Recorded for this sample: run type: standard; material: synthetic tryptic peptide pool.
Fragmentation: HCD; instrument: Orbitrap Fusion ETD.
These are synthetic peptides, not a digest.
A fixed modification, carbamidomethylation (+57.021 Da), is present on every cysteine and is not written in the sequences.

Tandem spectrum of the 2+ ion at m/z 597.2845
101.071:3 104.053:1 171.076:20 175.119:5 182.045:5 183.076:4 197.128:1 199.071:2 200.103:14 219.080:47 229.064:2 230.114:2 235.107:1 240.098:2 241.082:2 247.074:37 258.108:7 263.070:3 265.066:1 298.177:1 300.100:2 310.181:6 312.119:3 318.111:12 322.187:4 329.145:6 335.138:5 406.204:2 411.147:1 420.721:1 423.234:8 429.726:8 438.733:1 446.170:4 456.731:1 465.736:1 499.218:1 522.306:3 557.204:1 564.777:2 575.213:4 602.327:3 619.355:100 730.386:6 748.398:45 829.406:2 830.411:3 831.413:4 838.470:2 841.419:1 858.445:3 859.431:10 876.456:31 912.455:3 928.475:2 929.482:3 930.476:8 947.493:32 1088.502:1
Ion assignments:
101.071 → immonium Q
104.053 → immonium M
175.119 → y1
197.128 → int. PV
200.103 → int. AQ
219.080 → a2
229.064 → b2-H2O
230.114 → int. QE-CO
240.098 → int. QE-H2O
247.074 → b2
258.108 → int. QE
298.177 → int. PVT
300.100 → b3-H2O
310.181 → y5++
318.111 → b3
322.187 → y2
329.145 → int. AQE
406.204 → y3-NH3
423.234 → y3
429.726 → y7-H2O++
438.733 → y7++
446.170 → b4
465.736 → y8-NH3++
522.306 → y4
557.204 → b5-H2O
575.213 → b5
602.327 → y5-NH3
619.355 → y5
730.386 → y6-H2O
748.398 → y6
858.445 → y7-H2O
859.431 → y7-NH3
876.456 → y7
929.482 → y8-H2O
947.493 → y8
Peptide call: DMAQEPVTFR, 0.99
Calculated mass: 1192.5547 Da | Mass error: -0.2 ppm | Share of listed intensity explained: 84% | Neutral mass: 1192.554 Da | Order not fixed by the main ion series: D1-M2